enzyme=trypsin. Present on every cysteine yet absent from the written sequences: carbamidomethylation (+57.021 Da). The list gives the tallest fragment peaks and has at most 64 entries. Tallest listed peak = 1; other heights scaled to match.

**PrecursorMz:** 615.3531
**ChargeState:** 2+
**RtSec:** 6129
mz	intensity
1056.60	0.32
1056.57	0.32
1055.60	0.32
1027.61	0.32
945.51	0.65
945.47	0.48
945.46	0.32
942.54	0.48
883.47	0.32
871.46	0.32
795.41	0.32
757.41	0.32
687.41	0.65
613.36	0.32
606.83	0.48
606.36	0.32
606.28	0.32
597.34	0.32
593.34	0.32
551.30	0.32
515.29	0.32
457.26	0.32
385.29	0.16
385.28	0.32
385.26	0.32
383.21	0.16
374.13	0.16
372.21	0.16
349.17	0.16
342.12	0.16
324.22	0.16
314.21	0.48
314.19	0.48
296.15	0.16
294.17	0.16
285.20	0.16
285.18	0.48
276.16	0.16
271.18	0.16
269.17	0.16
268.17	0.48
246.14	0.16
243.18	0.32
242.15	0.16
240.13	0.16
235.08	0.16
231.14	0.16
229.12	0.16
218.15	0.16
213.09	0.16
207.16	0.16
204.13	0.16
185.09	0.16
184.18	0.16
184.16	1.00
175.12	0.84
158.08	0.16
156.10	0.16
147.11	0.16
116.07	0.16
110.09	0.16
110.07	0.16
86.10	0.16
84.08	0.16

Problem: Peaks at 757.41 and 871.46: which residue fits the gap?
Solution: The two peaks differ by 114.05; this matches asparagine (N), residue mass 114.04.

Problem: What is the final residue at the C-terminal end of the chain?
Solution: The residue is arginine (R).

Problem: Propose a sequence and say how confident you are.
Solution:
* KREETLNALR [0.99]

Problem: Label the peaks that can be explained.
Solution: y1 175.12 | y6 687.41 | y8 945.51 | b2-NH3 268.17 | y5-NH3++ 285.18 | precursor-NH3++ 606.83 | y9++ 551.30 | b6 757.41 | b7 871.46 | b9 1055.60 | b9 isotope 1056.60 | Imm-K-NH3 84.08 | Imm-L/I 86.10 | b2-NH3 isotope 269.17 | y2-NH3 271.18 | b2 285.20

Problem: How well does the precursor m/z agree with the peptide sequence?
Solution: Using the theoretical m/z of 615.3517, one obtains an error of +2.3 ppm.

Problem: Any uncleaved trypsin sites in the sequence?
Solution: 2 (after K1 and R2).

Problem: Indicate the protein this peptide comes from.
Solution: Lipoprotein (HG562_02740, A0AAE7TS54, Helicobacter pylori), residues 44 to 53; it is shared, with other genes numbering 30.